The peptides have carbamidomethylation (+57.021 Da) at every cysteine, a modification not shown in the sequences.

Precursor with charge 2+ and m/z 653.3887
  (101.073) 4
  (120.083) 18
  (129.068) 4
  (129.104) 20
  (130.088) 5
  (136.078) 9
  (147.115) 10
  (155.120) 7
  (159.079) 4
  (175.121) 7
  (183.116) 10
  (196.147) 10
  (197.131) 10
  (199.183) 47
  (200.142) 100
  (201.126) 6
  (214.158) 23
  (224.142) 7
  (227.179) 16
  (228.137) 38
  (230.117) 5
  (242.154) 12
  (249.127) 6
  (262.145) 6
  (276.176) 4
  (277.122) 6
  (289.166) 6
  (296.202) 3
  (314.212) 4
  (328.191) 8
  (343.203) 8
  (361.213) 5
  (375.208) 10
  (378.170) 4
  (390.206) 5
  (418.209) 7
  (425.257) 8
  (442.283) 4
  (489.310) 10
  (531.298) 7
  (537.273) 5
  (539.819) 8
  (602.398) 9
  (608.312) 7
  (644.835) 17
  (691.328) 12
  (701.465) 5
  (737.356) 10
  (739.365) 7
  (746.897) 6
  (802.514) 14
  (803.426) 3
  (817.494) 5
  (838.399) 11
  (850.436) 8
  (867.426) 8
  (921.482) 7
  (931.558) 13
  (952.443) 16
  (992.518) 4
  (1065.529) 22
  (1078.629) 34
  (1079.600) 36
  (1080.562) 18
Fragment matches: y1 (147.115), y2 (262.145), y3 (361.213), y4 (489.310), y5 (602.398), y6 (701.465), y7 (802.514), y8 (931.558), y9 (1078.629), y9^2+ (539.819), b2 (228.137), b3 (375.208), y1-H2O (129.104), y1-NH3 (130.088), y3-H2O (343.203), a2 (200.142), internal TVI-H2O (296.202), internal TVI (314.212), internal FET (378.170), internal IFE (390.206), Imm-F (120.083)
Leading candidate: NIFETVIKVDK
Reliability: 90%
PTMs: none
Theoretical neutral mass: 1304.7340 Da
Mass error: +22.1 ppm
Observed mass: 1304.763 Da
Residues whose order the peaks leave open: N1-I2

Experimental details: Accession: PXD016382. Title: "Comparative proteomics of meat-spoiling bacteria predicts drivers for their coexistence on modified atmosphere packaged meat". Conditions of this sample: material: bacterial cells; medium: meat simulation medium; time: exponential growth phase. Digestion enzyme: trypsin. Fragmentation: HCD; instrument: Q Exactive HF-X.